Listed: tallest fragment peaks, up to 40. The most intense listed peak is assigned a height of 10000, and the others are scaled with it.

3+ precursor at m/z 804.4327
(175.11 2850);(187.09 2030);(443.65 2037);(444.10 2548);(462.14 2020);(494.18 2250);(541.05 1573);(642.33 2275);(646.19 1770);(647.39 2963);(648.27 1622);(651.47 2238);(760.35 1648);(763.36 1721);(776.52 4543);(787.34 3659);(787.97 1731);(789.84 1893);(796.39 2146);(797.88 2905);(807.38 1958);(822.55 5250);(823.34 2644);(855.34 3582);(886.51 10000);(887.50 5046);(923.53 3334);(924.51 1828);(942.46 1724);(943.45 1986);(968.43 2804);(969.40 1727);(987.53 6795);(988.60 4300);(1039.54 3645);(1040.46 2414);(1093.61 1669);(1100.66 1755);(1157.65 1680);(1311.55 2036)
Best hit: TLADHLGM[+15.9949]IAGGTGITPM[+15.9949]LQLIR
Posterior probability: 0.99
Modifications: oxidation on M8 and oxidation on M18
Mass error: +2.1 ppm
Explained intensity: 59%
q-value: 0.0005
Protein's organism: Homo sapiens
Measured neutral mass: 2410.276 Da
Order not fixed by the main ion series: T1-L6, G7-M8, G11-T13, P17-M18, Q20-I22
Explained peaks:
  175.11 y1
  642.33 y5
  886.51 y7
  443.65 y7^2
  987.53 y8
  494.18 y8^2
  1100.66 y9
  1157.65 y10
  651.47 b6
  855.34 b8
  968.43 b9
  1039.54 b10
  1311.55 b14
  763.36 b16^2
  942.46 b19^2
  647.39 b14-H2O^2
  187.09 a2
  887.50 y7 M+1
  969.40 b9 M+1
  988.60 y8 M+1
  1040.46 b10 M+1

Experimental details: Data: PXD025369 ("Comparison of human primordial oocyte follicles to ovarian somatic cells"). Source organism: Homo sapiens. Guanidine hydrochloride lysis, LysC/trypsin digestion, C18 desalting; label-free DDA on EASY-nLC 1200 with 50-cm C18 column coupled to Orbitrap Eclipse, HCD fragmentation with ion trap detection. Conditions of this sample: clinical group: ovarian surgery patients. For digestion, trypsin was used. The spectra come from Orbitrap Eclipse, and fragmentation was by HCD. Low-resolution MS/MS; allow 0.5 m/z on fragment masses.